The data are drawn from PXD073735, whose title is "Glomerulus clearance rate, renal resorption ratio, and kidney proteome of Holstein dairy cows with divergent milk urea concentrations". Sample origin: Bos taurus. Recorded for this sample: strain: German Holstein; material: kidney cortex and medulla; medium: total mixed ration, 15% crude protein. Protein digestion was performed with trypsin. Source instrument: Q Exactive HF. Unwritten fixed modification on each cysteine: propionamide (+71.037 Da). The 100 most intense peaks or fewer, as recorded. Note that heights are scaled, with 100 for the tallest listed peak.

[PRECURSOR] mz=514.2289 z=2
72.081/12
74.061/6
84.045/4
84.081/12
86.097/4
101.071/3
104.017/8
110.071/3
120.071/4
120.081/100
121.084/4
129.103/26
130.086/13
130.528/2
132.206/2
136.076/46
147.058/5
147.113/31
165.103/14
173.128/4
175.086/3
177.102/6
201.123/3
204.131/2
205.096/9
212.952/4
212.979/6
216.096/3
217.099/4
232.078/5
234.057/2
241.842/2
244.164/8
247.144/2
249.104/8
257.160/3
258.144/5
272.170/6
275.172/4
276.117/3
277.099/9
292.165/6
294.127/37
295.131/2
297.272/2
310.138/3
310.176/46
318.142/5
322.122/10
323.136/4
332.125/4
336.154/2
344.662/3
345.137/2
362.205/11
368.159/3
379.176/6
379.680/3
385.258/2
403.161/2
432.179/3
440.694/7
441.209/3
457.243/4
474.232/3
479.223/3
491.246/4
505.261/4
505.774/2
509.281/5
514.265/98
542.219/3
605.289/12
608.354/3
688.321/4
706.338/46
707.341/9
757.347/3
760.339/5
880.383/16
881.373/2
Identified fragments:
147.113	y1
275.172	y2
362.205	y3
491.246	y4
605.289	y5
706.338	y6
880.383	y7
440.694	y7++
322.122	b2
129.103	y1-H2O
130.086	y1-NH3
257.160	y2-H2O
258.144	y2-NH3
688.321	y6-H2O
432.179	y7-NH3++
294.127	a2
216.096	internal-TN
74.061	immonium T
84.045	immonium E-H2O
84.081	immonium K-NH3
101.071	immonium Q
120.081	immonium F
121.084	immonium F isotope
295.131	a2 isotope
707.341	y6 isotope
Putative peptide: FCTNESQK
Reliability: confident, 99%
PTMs: only the fixed ones
Theoretical neutral mass: 1026.4440 Da
Precursor error: -0.8 ppm
Explained intensity: 47%
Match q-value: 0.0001
From protein: Phospholysine phosphohistidine inorganic pyrophosphate phosphatase (LHPP, Q0VD18)
Measured neutral mass: 1026.443 Da